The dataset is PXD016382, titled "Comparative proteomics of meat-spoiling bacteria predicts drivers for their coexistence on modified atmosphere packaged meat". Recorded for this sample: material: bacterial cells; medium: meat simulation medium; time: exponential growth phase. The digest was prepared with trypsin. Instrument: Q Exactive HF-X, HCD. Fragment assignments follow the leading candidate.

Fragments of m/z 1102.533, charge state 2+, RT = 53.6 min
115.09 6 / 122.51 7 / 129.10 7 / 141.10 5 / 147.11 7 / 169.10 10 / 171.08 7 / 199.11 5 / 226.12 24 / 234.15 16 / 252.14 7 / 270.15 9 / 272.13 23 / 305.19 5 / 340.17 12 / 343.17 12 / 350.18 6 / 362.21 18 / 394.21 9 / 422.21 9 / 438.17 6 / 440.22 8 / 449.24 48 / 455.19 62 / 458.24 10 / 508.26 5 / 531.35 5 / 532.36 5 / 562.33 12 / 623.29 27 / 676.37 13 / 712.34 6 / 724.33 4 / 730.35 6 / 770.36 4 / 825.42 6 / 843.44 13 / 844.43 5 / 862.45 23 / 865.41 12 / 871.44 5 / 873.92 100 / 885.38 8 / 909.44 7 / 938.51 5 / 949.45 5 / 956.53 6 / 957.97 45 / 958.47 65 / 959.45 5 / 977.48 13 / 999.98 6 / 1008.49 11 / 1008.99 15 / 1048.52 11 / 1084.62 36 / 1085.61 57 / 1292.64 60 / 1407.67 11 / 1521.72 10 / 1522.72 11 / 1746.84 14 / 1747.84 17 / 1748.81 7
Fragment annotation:
129.10  y1-H2O
141.10  internal PA-CO
147.11  y1
169.10  internal PA
171.08  b2-H2O
199.11  internal TP
226.12  internal PQ
234.15  y2
252.14  internal TPA-H2O
270.15  internal TPA
272.13  b3-H2O
305.19  y3
340.17  internal PQN
362.21  y4
394.21  internal PAPQ
440.22  b5-H2O
449.24  y5
455.19  internal PQND
458.24  b5
508.26  internal PAPQN
562.33  y6
623.29  internal PAPQND
676.37  y7
862.45  y8
865.41  y16-NH3²⁺
873.92  y16²⁺
909.44  y17²⁺
949.45  y18-NH3²⁺
957.97  y18²⁺
958.47  y18²⁺ 13C
977.48  y9
999.98  y19-NH3²⁺
1008.49  y19²⁺
1008.99  y19²⁺ 13C
1048.52  y10
1292.64  y12
1407.67  y13
1521.72  y14
1522.72  y14 13C
1746.84  y16
1747.84  y16 13C
Proposed peptide: STTPAPQNDPFADWNISGASK, 0.99
Formula: C96H142N26O34; Monoisotopic mass: 2203.0182 Da; Matched intensity: 77%; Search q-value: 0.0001; Source protein: Cell division protein FtsZ (ftsZ, A0A9Q3XW30); Protein's organism: Leuconostoc gasicomitatum; Measured neutral mass: 2203.051 Da; Order not shown by the fragments: S1-T2, P6-Q7, P10-F11